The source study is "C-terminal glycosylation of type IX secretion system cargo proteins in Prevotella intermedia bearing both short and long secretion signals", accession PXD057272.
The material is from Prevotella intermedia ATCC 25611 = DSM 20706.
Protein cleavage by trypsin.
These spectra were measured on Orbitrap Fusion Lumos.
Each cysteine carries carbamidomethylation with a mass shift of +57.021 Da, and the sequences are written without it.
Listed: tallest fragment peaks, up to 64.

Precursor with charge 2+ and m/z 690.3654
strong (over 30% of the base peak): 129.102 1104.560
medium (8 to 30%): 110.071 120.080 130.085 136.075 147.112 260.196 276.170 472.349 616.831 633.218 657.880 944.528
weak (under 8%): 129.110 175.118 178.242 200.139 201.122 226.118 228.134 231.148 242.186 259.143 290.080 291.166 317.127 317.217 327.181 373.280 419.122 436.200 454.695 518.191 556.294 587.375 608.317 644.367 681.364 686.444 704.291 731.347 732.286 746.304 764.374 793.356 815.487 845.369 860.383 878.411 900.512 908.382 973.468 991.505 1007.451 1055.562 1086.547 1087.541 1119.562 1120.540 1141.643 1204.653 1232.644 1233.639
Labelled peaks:
imm F 120.080
y1-H2O 129.102
y1-NH3 130.085
y1 147.112
y2-H2O 242.186
b2-NH3 259.143
y2 260.196
b2 276.170
int CE 290.080
y3 373.280
int CEE 419.122
b3 436.200
b7^2 454.695
y4 472.349
int CEEV 518.191
y5 587.375
y10^2 616.831
precursor-H2O^2 681.364
y6 686.444
b6 793.356
y7 815.487
b7 908.382
y8 944.528
b8 1007.451
y9-H2O 1086.547
y9-NH3 1087.541
y9 1104.560
b9 1120.540
y10 1232.644
y10 13C 1233.639
Proposed peptide: FKCEEVDVLLK
Confidence in the match: 0.99
Not ruled out: none close
Explained intensity: 70% | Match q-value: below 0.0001 | Observed mass: 1378.716 Da | Residues the ladder does not order: none
Probable co-eluting peptide: M(+15.99)RELAFLNAGIK, 2+, precursor 689.88. Ions: y3 317.217, b6 764.374, b8 991.505, b10 1119.562